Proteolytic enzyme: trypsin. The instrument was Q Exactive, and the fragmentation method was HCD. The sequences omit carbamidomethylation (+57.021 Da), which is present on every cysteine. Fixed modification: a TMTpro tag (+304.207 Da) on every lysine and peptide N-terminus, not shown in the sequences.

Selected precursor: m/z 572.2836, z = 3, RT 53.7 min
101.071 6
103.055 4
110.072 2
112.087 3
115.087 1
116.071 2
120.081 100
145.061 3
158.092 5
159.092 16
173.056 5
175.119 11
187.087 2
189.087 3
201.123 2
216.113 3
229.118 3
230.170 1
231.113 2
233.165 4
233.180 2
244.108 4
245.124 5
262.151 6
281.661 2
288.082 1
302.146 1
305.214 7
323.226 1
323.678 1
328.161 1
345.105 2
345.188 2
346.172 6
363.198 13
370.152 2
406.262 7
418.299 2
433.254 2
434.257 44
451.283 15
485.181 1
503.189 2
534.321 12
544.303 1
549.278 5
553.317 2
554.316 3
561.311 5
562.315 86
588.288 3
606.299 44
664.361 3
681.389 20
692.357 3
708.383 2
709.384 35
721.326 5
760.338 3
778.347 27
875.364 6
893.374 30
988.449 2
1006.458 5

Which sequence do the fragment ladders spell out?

A neutral mass of 1713.829 Da follows from the precursor at m/z 572.2836 with charge 3+.

y ladder, read from the C-terminal end, beginning with water plus a proton (19.018):
y1 175.119: +156.101 = R
y2 262.151: +87.032 = S
y3 363.198: +101.047 = T
y4 549.278: +186.080 = W
y5 606.299: +57.021 = G
y6 721.326: +115.027 = D
y7 778.347: +57.021 = G
y8 893.374: +115.027 = D
y9 1006.458: +113.084 = L/I
From the last y ion to the whole peptide (MH+): 708.38 = a gap that this step does not resolve

The b series is read from the N-terminus and starts from a proton (1.007):
b1 434.257: +433.250 = E with the terminal +304.21
b2 562.315: +128.058 = Q
b3 709.384: +147.069 = F

The spectrum is assigned to EQFLDGDGWTSR, calculated mass 1713.828 Da. Telling L from I takes more than these masses.

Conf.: 99%
Ion assignments:
175.119 → y1 +R
262.151 → y2 +S
363.198 → y3 +T
549.278 → y4 +W
606.299 → y5 +G
721.326 → y6 +D
778.347 → y7 +G
893.374 → y8 +D
1006.458 → y9 +L
434.257 → b1 +E
562.315 → b2 +Q
709.384 → b3 +F
158.092 → y1-NH3
245.124 → y2-NH3
345.188 → y3-H2O
346.172 → y3-NH3
588.288 → y5-H2O
760.338 → y7-H2O
875.364 → y8-H2O
988.449 → y9-H2O
544.303 → b2-H2O
692.357 → b3-NH3
406.262 → a1
534.321 → a2
681.389 → a3
145.061 → internal-DG-CO
173.056 → internal-DG
189.087 → internal-TS
201.123 → internal-LD-CO
216.113 → internal-GW-CO
229.118 → internal-LD
244.108 → internal-GW
288.082 → internal-DGD
345.105 → internal-DGDG
101.071 → imm. Q
112.087 → imm. R-NH3
120.081 → imm. F
159.092 → imm. W
305.214 → tag ion